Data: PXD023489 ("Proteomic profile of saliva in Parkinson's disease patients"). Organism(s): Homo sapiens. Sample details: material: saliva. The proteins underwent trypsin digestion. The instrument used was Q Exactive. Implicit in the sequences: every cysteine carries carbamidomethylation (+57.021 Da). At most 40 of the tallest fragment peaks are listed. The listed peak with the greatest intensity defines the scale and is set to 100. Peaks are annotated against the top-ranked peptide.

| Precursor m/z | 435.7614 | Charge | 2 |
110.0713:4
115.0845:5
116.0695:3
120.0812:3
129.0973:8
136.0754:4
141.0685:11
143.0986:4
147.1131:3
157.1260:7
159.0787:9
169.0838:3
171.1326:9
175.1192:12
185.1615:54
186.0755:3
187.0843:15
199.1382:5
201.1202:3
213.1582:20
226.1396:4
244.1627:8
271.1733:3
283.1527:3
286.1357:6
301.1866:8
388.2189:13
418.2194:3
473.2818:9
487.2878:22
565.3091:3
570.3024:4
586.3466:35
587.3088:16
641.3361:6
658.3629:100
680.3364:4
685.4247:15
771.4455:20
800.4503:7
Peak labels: 175.1192 = y1 +R; 473.2818 = y4 +GQI; 658.3629 = y6 +AN; 771.4455 = y7 +L; 213.1582 = b2 +VL; 271.1733 = y2-17; 570.3024 = y5-17; 641.3361 = y6-17; 565.3091 = b6-18; 185.1615 = a2
Candidates, best first:
1. VLANGQIR 98%
Share of listed intensity explained: 49%
Protein: IgGFc-binding protein (FCGBP, Q9Y6R7)
Taxon: Homo sapiens
Precursor neutral mass: 869.508 Da
Specificity: one end was not made by the enzyme
Order not shown by the fragments: A3-N4, G5-I7